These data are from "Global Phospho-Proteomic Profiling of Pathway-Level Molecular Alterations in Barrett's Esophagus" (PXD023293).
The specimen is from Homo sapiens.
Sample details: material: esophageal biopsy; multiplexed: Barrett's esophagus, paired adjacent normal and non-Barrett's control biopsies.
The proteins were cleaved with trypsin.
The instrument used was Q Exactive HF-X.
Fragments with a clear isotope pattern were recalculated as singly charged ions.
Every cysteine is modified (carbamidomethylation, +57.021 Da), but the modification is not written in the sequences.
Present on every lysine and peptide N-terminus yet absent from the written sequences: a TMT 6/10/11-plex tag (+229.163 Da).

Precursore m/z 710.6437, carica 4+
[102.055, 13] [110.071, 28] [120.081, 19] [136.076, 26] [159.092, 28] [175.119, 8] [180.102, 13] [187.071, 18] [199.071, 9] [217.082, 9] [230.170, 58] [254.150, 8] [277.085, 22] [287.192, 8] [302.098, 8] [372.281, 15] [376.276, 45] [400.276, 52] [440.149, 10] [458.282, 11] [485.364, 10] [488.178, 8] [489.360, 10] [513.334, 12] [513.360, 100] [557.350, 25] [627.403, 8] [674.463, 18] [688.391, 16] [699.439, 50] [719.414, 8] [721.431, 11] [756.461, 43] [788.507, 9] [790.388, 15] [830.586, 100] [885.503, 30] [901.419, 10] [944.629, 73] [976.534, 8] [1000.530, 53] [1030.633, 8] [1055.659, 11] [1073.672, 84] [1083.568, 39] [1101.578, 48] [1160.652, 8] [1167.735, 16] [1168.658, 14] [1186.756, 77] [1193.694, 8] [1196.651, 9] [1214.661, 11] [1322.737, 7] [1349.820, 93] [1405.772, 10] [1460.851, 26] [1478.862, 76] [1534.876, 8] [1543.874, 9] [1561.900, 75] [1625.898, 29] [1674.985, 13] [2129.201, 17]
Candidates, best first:
* GIIWGEDTLM(ox)EYLENPKK [99%]
Bond coverage: 16 of 17; Order not shown by the fragments: P16-K17
Peak identities:
mz,ion
376.276,y1
830.586,y3
944.629,y4
1073.672,y5
1186.756,y6
1349.820,y7
1478.862,y8
1625.898,y9
287.192,b1
400.276,b2
513.360,b3
699.439,b4
756.461,b5
885.503,b6
1000.530,b7
1101.578,b8
1214.661,b9
1055.659,y5-H2O
1460.851,y8-H2O
1561.900,y9-CH4SO
1674.985,y10-CH4SO
1083.568,b8-H2O
1196.651,b9-H2O
372.281,a2
485.364,a3
187.071,int. GE
199.071,int. DT-H2O
217.082,int. DT
277.085,int. M(ox)E
302.098,int. GED
440.149,int. M(ox)EY
488.178,int. WGED
102.055,imm E
136.076,imm Y
159.092,imm W
230.170,tag ion